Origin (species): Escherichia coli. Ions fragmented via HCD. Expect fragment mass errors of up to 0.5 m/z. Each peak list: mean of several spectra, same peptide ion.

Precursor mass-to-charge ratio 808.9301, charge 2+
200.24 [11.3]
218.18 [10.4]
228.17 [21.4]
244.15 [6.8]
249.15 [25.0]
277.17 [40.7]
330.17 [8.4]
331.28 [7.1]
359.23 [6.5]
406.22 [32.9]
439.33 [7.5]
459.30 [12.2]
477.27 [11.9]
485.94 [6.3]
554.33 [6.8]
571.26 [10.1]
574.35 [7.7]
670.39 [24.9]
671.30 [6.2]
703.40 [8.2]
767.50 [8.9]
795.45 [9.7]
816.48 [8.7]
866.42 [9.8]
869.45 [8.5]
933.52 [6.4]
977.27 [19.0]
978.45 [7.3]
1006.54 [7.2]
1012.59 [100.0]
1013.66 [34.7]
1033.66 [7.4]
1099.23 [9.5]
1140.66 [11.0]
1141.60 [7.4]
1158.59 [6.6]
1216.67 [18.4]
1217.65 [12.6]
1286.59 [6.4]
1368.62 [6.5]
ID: FEEAKPVLEDQLAK (high)
PTMs: none | Chemical formula: C73H117N17O24 | Calculated monoisotopic mass: 1615.8457 Da | Explained intensity: 58% | Bonds covered: 10 of 13 | Protein match: TraT complement resistance protein (traT, P13979) | Position in protein: 225-238
Fragment ions:
m/z 200.24: y2-H2O
m/z 218.18: y2
m/z 249.15: a2
m/z 277.17: b2
m/z 331.28: y3
m/z 406.22: b3
m/z 459.30: y4
m/z 477.27: b4
m/z 574.35: y5
m/z 703.40: y6
m/z 816.48: y7
m/z 1012.59: y9
m/z 1013.66: y9 13C
m/z 1140.66: y10
m/z 1158.59: b10
m/z 1286.59: b11